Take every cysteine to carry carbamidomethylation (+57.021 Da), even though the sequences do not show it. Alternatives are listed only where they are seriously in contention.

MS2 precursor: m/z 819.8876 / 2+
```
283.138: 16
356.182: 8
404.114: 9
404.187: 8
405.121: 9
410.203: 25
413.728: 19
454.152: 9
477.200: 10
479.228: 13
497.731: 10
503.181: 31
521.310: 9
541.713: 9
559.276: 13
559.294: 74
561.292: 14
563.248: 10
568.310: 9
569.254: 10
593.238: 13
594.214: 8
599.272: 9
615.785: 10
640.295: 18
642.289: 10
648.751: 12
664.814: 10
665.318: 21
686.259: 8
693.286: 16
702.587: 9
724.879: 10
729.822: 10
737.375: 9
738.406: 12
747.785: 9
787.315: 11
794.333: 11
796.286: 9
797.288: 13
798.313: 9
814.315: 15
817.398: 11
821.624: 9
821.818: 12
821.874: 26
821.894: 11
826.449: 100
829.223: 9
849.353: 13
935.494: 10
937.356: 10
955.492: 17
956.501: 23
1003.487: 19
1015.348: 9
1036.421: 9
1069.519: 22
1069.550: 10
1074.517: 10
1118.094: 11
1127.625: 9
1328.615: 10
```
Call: YFVCNEPGLPWTR, confident
Mods: only the fixed ones | Formula: C76H107N19O20S | Monoisotopic mass: 1637.7660 Da | Matched intensity: 29% | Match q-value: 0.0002 | Specificity: one end was not made by the enzyme | Residues the ladder does not order: Y1-F2, C4-N5, P7-L9, P10-R13
Peak annotations: 283.138 a2, 410.203 b3, 413.728 y7 2+, 559.294 y4, 664.814 y11 2+, 796.286 b6-NH3, 826.449 y7, 955.492 y8

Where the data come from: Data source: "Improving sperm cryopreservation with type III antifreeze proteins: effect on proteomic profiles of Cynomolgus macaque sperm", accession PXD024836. Sample conditions: organism: Macaca fascicularis; material: sperm. Digestion enzyme: trypsin. Acquisition was done on timsTOF Pro.